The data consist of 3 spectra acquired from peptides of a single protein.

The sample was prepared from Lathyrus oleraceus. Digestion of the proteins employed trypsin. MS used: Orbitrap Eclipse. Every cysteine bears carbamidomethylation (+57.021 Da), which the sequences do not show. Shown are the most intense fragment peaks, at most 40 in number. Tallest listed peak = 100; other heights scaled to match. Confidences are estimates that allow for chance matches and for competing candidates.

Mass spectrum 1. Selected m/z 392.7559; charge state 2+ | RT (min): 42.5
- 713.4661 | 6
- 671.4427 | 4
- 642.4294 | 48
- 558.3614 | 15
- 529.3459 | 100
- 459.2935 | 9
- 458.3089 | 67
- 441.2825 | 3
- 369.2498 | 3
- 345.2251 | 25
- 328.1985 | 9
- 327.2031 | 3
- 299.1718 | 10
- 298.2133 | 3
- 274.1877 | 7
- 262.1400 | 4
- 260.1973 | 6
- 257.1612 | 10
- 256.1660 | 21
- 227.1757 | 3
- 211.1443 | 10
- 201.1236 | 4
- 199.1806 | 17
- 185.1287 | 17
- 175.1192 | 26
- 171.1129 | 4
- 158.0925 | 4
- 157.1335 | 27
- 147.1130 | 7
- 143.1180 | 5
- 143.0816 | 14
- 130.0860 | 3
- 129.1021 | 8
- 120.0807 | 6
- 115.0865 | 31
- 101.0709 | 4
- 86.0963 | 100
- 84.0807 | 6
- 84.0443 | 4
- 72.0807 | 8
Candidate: AALALAVR
Reliability: firm
Peak identities:
- 72.0807: imm. V
- 86.0963: imm. L/I
- 115.0865: a2
- 143.0816: b2
- 143.1180: internal-AV-CO
- 157.1335: internal-AL-CO
- 158.0925: y1-NH3
- 171.1129: internal-AV
- 175.1192: y1
- 185.1287: internal-AL
- 256.1660: b3
- 257.1612: y2-NH3
- 274.1877: y2
- 298.2133: internal-LAL
- 327.2031: b4
- 328.1985: y3-NH3
- 345.2251: y3
- 369.2498: internal-ALAL
- 441.2825: y4-NH3
- 458.3089: y4
- 529.3459: y5
- 642.4294: y6
- 713.4661: y7

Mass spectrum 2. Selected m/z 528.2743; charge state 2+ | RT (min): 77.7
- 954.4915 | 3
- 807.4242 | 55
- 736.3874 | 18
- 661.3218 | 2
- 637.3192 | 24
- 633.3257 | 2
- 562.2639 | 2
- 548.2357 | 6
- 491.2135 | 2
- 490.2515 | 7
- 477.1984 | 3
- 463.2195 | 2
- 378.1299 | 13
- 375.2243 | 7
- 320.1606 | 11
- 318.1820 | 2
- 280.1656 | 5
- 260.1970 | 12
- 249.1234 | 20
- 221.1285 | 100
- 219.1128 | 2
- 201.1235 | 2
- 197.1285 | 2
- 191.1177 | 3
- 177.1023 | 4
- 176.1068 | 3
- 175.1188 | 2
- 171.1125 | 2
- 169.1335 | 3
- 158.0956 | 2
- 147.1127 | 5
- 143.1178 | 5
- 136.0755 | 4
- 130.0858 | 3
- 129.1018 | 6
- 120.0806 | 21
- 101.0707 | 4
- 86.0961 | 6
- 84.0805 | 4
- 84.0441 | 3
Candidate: TFAVFDDLK
Reliability: firm
Peak identities:
- 84.0805: imm. K-NH3
- 86.0961: imm. L/I
- 120.0806: imm. F
- 129.1018: y1-H2O
- 130.0858: y1-NH3
- 143.1178: internal-AV-CO
- 147.1127: y1
- 171.1125: internal-AV
- 191.1177: internal-FA-CO
- 219.1128: internal-FA
- 221.1285: a2
- 249.1234: b2
- 260.1970: y2
- 318.1820: internal-FAV
- 320.1606: b3
- 375.2243: y3
- 378.1299: internal-FDD
- 477.1984: internal-VFDD
- 490.2515: y4
- 491.2135: internal-FDDL
- 637.3192: y5
- 736.3874: y6
- 807.4242: y7
- 954.4915: y8

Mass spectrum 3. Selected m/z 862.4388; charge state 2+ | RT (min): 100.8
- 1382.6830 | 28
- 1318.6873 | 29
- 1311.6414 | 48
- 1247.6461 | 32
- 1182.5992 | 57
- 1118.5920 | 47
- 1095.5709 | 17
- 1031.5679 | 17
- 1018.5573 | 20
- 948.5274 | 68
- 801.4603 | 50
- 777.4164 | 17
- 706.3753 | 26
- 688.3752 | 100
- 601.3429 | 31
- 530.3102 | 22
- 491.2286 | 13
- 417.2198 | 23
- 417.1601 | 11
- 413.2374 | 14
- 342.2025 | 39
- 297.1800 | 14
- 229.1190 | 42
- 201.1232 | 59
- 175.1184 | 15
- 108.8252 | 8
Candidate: DLLAESM(ox)FLSALNQR
Reliability: firm
Peak identities:
- 175.1184: y1
- 201.1232: a2
- 229.1190: b2
- 342.2025: b3
- 413.2374: b4
- 417.2198: y3
- 530.3102: y4
- 601.3429: y5
- 688.3752: y6
- 801.4603: y7
- 948.5274: y8
- 1031.5679: y9-CH4SO
- 1095.5709: y9
- 1118.5920: y10-CH4SO
- 1182.5992: y10
- 1247.6461: y11-CH4SO
- 1311.6414: y11
- 1318.6873: y12-CH4SO
- 1382.6830: y12

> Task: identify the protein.
Zinc protease PQQL-like (KIW84_070554, A0A9D4VG01, Pisum sativum).

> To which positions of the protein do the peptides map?
AALALAVR (61-68), DLLAESMFLSALNQR (307-321), TFAVFDDLK (469-477).

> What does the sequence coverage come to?
32 of 1019 residues covered (3%).